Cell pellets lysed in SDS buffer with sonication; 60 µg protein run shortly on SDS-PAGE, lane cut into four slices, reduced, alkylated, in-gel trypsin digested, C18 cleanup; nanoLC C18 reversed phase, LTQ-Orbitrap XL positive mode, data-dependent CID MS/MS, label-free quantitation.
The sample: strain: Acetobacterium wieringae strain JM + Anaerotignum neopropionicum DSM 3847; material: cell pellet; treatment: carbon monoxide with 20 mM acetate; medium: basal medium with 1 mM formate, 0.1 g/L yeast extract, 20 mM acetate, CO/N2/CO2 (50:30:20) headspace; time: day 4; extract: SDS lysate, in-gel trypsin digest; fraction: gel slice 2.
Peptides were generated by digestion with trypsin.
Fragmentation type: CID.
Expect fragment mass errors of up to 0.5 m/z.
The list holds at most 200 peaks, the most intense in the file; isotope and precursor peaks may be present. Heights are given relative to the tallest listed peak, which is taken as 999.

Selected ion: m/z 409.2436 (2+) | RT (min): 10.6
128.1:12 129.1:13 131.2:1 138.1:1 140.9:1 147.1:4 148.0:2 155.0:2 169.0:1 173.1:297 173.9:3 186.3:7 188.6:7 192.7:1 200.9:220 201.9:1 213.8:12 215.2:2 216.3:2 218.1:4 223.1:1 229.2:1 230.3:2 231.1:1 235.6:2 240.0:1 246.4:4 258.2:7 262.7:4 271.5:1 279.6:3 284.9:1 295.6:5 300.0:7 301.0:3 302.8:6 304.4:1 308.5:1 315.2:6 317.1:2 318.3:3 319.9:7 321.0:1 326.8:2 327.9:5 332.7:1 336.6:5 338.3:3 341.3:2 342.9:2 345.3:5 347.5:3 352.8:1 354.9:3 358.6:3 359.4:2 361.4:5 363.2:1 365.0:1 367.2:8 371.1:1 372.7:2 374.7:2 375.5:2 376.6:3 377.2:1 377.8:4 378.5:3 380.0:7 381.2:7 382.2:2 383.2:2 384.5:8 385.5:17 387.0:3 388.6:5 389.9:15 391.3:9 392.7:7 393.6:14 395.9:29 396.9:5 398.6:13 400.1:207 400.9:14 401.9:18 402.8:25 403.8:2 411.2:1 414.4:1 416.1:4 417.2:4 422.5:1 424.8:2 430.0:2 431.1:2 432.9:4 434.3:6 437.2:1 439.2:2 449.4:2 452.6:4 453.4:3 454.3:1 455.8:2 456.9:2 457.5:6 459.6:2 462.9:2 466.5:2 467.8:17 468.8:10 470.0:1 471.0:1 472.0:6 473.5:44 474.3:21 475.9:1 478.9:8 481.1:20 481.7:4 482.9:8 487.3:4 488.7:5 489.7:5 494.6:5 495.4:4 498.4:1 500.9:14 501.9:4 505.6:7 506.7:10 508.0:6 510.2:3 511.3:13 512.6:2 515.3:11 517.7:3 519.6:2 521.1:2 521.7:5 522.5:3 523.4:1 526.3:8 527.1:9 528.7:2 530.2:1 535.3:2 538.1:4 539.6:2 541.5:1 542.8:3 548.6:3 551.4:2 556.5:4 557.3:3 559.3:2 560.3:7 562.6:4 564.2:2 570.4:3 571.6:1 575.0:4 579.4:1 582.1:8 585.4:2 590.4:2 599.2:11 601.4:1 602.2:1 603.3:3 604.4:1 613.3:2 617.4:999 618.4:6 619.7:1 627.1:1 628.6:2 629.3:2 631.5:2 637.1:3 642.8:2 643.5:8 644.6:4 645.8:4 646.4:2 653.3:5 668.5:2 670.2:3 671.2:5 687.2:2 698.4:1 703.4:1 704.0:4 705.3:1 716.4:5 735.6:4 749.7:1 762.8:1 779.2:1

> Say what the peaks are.
617.4: y7 | 200.9: b2 +TV | 173.1: a2 | 400.1: prec-H2O++ | 618.4: y7 iso1

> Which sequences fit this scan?
TVGSGVVAK (high, 98%)

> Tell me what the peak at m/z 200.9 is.
For m/z 200.9, the assignment is b2: the first 2 residues (TV), charge 1+.

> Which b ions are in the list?
b2.

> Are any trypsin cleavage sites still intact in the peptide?
Zero.

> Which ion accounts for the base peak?
Assignment for m/z 617.4: y7, i.e. the last 7 residues (GSGVVAK), charge 1+.